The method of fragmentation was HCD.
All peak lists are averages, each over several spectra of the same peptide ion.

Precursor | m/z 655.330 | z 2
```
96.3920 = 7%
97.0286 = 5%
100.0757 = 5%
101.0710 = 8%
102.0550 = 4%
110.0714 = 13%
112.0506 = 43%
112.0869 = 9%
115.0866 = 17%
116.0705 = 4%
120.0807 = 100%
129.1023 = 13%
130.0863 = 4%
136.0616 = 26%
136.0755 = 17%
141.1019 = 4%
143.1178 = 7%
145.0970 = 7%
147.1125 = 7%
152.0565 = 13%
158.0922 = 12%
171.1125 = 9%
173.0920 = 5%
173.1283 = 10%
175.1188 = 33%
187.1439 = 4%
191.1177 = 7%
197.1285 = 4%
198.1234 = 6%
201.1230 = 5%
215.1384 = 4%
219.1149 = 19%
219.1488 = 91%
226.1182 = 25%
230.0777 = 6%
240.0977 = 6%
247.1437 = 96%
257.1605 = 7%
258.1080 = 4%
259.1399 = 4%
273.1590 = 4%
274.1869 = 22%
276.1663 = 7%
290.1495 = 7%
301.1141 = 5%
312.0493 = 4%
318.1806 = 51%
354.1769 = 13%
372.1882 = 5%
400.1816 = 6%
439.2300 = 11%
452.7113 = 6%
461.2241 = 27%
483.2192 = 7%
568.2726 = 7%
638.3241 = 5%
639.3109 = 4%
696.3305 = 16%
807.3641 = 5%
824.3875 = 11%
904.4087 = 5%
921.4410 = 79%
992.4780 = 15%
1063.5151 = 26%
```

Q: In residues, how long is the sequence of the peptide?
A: 11 residues.

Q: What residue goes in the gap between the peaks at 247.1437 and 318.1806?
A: A difference of 71.0369 is observed; it matches alanine (A), residue mass 71.0371.

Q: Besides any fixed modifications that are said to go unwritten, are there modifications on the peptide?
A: No reportable modification.

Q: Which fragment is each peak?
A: 120.0807 = F immonium | 247.1437 = b2 | 219.1488 = a2 | 921.4410 = y7 | 318.1806 = b3 | 175.1188 = y1 | 461.2241 = y7++ | 1063.5151 = y9 | 226.1182 = int. PQ | 219.1149 = int. FA | 136.0755 = Y immonium | 696.3305 = y5 | 992.4780 = y8 | 354.1769 = int. PQQ | 158.0922 = y1-NH3 | 439.2300 = y3 | 824.3875 = y6 | 112.0869 = R-NH3 immonium | 101.0710 = Q immonium | 483.2192 = int. PQQE | 290.1495 = int. FAA | 191.1177 = int. FA-CO | 568.2726 = y4 | 276.1663 = y2 | 452.7113 = y7-NH3++ | 198.1234 = int. PQ-CO | 240.0977 = int. QE-H2O | 807.3641 = y6-NH3 | 904.4087 = y7-NH3 | 259.1399 = y2-NH3 | 258.1080 = int. QE | 102.0550 = E immonium

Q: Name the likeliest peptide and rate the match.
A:
1. VFAAPQQEYTR [confident, 99%]

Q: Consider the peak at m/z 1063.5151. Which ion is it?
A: The signal at m/z 1063.5151 corresponds to y9, namely the last 9 residues (AAPQQEYTR), charge 1+.

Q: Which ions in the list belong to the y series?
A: y1, y2, y3, y4, y5, y6, y7, y8 and y9.

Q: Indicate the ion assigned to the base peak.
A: The ion observed at m/z 120.0807 is F immonium. It represents the immonium ion of phenylalanine.

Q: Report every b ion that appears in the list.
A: b2 and b3.